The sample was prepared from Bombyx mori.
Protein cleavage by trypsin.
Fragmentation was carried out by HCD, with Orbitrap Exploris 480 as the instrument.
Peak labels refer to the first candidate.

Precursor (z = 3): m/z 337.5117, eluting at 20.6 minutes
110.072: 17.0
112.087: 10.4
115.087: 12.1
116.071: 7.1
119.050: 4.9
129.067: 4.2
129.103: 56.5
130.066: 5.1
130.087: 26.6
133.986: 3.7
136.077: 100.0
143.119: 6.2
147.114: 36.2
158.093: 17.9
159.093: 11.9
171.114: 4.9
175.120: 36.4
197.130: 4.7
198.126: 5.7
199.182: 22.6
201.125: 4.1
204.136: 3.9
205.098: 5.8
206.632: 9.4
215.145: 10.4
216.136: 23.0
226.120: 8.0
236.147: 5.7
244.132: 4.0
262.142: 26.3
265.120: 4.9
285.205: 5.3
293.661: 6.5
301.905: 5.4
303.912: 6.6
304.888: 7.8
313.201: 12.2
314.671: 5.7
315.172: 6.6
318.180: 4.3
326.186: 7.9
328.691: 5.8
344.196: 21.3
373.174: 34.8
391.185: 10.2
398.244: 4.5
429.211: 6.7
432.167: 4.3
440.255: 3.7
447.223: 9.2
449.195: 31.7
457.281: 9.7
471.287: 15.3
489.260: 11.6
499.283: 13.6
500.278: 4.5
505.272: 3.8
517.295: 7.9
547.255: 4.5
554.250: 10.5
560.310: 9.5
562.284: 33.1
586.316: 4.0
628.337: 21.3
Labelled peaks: 129.103 [y1-H2O], 130.087 [y1-NH3], 136.077 [Y immonium], 147.114 [y1], 198.126 [b2-H2O], 216.136 [b2], 244.132 [y2-H2O], 262.142 [y2], 326.186 [b3-H2O], 344.196 [b3], 373.174 [y3-H2O], 391.185 [y3], 440.255 [b4-NH3], 457.281 [b4], 554.250 [y4]
Top hit: SKQIYEDK
ID confidence: 99%
Mods: none
Theoretical neutral mass: 1009.5080 Da
Precursor error: +5.2 ppm
Share of listed intensity explained: 44%
Cleavages seen: 6 of 7
Stretches of unproven order: S1-K2